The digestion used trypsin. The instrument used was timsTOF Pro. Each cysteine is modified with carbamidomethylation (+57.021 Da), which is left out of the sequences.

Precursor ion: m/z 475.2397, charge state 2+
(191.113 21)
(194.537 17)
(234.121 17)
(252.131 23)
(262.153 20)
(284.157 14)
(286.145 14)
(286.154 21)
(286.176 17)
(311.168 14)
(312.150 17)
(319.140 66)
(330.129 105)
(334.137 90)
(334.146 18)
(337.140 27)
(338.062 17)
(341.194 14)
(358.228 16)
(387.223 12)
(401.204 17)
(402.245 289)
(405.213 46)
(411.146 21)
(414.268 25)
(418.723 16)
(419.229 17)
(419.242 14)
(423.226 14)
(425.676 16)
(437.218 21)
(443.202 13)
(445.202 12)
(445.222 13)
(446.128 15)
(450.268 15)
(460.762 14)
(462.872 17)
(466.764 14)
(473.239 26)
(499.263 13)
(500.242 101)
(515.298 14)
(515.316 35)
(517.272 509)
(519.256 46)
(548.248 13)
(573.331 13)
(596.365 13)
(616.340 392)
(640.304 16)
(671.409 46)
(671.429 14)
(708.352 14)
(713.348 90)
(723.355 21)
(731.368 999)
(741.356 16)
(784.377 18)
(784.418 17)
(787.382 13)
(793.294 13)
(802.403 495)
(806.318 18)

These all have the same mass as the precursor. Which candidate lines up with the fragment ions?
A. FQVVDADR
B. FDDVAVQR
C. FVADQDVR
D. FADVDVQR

D. The number of matched b and y ions is 1 for A, 2 for B, 2 for C and 6 for D.

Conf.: confident
Annotated peaks: 330.129 -> int DVD; 334.137 -> b3; 402.245 -> y3; 499.263 -> y4-18; 500.242 -> y4-17; 517.272 -> y4; 616.340 -> y5; 731.368 -> y6; 802.403 -> y7